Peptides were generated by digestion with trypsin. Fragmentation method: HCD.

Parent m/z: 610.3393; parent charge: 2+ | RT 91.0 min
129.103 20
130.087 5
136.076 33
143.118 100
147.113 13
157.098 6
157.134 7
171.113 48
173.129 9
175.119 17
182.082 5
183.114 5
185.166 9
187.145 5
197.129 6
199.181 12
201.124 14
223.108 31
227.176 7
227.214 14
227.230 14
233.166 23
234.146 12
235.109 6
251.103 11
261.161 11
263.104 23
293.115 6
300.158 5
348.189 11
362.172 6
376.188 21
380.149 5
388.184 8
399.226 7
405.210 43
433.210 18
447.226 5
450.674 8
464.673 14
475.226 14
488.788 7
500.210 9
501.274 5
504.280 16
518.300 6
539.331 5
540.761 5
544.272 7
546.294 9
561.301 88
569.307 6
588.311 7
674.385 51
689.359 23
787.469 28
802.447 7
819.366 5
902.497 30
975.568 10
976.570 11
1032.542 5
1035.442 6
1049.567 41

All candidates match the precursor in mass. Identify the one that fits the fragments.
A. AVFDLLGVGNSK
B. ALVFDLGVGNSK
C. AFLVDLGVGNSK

AVFDLLGVGNSK, listed as A.

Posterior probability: 99%
Fragment assignments:
* 129.10 = y1-H2O
* 130.09 = y1-NH3
* 143.12 = a2
* 147.11 = y1
* 157.10 = internal GV
* 171.11 = b2
* 199.18 = internal LL-CO
* 227.18 = internal LL
* 234.15 = y2
* 235.11 = internal FD-CO
* 263.10 = internal FD
* 348.19 = y3
* 362.17 = internal VFD
* 376.19 = internal FDL
* 388.18 = y4-NH3
* 399.23 = internal DLLG
* 405.21 = y4
* 433.21 = b4
* 504.28 = y5
* 518.30 = a5
* 544.27 = y6-NH3
* 546.29 = b5
* 561.30 = y6
* 674.39 = y7
* 787.47 = y8
* 902.50 = y9
* 1032.54 = y10-NH3
* 1049.57 = y10